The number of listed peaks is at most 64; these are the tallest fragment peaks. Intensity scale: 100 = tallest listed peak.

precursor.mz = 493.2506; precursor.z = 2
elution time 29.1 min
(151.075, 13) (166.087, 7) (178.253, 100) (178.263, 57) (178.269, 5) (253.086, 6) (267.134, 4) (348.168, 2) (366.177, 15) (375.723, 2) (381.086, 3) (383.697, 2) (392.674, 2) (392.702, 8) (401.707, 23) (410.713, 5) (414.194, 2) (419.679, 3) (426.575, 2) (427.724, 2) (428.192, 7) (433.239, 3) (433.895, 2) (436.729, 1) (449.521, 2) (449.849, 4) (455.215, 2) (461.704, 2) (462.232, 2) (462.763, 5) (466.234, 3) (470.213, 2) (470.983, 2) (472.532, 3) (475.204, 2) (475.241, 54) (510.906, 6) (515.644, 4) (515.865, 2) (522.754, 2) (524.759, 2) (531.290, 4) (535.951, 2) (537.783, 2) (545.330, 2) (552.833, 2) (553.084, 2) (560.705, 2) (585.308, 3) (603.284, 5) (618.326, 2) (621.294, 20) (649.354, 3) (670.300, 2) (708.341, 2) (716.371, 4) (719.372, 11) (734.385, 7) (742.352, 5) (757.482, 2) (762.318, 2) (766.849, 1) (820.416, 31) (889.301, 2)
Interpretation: RSVSTSTTF [secure]
Mods: none; Monoisotopic mass: 984.4876 Da; Error: -1.0 ppm; Bonds covered: 4 of 8; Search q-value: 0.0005; Stretches of unproven order: R1-T5
Fragment ions:
m/z 166.087: y1
m/z 267.134: y2
m/z 455.215: y4
m/z 531.290: b5
m/z 618.326: b6
m/z 719.372: b7
m/z 820.416: b8
m/z 410.713: b8^2+
m/z 401.707: b8-18^2+

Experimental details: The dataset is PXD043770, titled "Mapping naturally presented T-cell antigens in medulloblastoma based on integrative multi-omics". The specimen is from Homo sapiens. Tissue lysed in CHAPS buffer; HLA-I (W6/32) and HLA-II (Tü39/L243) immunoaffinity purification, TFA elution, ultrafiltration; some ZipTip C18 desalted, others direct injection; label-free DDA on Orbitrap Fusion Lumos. Conditions of this sample: material: brain tumor tissue; clinical group: medulloblastoma; extract: HLA class I immunoprecipitation (W6/32). The analysis was done without digesting the sample with a protease. Acquisition: CID on Orbitrap Fusion Lumos.